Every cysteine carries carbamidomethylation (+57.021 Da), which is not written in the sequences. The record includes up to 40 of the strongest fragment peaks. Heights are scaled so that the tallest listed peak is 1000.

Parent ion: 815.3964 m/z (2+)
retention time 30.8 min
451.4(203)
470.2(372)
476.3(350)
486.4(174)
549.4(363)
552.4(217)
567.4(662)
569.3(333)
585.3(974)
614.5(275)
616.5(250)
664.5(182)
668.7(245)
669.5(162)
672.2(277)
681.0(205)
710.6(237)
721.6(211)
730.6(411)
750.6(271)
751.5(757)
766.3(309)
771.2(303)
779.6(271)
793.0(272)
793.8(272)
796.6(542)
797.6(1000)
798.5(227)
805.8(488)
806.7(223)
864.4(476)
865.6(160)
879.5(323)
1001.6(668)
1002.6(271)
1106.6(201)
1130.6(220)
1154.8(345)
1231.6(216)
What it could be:
1. GLVETEHICDITSR | very high, 99%
Calculated mass: 1628.7828 Da
Matched intensity: 36%
From protein: ATP phosphoribosyltransferase (hisG, O34520)
Position in protein: 168-181
Organism: Bacillus subtilis
Observed mass: 1628.778 Da
Cleavage: one end was not made by the enzyme
Residues the ladder does not order: G1-L2, C9-D10, I11-R14
What each peak is:
451.4(203) <unassigned>
470.2(372) <unassigned>
476.3(350) <y4>
486.4(174) <unassigned>
549.4(363) <unassigned>
552.4(217) <unassigned>
567.4(662) <unassigned>
569.3(333) <unassigned>
585.3(974) <unassigned>
614.5(275) <unassigned>
616.5(250) <y10^2+>
664.5(182) <unassigned>
668.7(245) <unassigned>
669.5(162) <unassigned>
672.2(277) <unassigned>
681.0(205) <y11^2+>
710.6(237) <unassigned>
721.6(211) <y12-H2O^2+>
730.6(411) <y12^2+>
750.6(271) <unassigned>
751.5(757) <y6>
766.3(309) <b7>
771.2(303) <unassigned>
779.6(271) <unassigned>
793.0(272) <unassigned>
793.8(272) <unassigned>
796.6(542) <unassigned>
797.6(1000) <unassigned>
798.5(227) <unassigned>
805.8(488) <unassigned>
806.7(223) <unassigned>
864.4(476) <y7>
865.6(160) <unassigned>
879.5(323) <b8>
1001.6(668) <y8>
1002.6(271) <y8 13C>
1106.6(201) <unassigned>
1130.6(220) <y9>
1154.8(345) <b10>
1231.6(216) <y10>

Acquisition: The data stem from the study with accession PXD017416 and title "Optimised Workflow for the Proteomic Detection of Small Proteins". organism=Bacillus subtilis subsp. subtilis str. 168. Sample details: strain: 168 trp+; material: cells (intracellular proteins); extract: Lys-C digest; method: LTQ Orbitrap Elite, CID. The data were collected using CID fragmentation. Fragment masses are of low resolution, good to about 0.5 m/z.